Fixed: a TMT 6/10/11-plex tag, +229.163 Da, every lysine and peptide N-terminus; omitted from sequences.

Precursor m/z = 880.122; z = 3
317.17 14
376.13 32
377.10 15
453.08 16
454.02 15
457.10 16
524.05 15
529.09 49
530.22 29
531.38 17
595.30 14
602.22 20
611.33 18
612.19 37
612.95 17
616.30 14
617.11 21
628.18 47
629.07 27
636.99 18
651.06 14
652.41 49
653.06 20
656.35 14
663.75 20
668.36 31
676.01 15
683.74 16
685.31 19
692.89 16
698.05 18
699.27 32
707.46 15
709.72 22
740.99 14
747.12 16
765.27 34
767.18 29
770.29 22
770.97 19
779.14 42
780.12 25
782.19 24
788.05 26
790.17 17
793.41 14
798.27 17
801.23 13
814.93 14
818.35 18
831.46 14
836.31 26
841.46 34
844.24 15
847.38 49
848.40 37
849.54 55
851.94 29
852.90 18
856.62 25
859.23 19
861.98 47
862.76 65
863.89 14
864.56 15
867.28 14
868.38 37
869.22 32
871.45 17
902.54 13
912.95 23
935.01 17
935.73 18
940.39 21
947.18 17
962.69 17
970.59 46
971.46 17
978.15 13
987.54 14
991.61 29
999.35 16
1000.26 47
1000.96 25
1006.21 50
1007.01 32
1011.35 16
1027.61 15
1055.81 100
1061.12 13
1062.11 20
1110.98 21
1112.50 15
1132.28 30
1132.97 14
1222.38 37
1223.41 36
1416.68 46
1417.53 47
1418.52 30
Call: VESTADDLGDALPGGAAVAAVPDAAR
Certainty: 90%
Modifications: only the fixed ones
Chemical formula: C109[13C]4H185N30[15N]O41
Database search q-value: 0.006
Precursor neutral mass: 2637.344 Da
Residues the ladder does not order: V1-D7, L8-A11, P13-G15, A17-V18, P22-D23, A24-R26
Matched peaks: 317.17 = y3+; 529.09 = y5+; 612.19 = y14++; 628.18 = y6+; 668.36 = y15++; 699.27 = y7+; 770.29 = y8+; 849.54 = b16++; 935.01 = b18++; 940.39 = y10+; 947.18 = b7+; 970.59 = b19++; 1006.21 = b20++; 1011.35 = y11+; 1055.81 = b21++; 1222.38 = y14+; 1416.68 = b12+; 1417.53 = b12+ 13C

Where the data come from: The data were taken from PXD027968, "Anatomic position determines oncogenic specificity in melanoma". The sample was sourced from Homo sapiens. Protein digestion was performed with trypsin. The mass spectrometer used was Orbitrap Fusion Lumos, with CID as the fragmentation method. Fragment masses are of low resolution, good to about 0.5 m/z.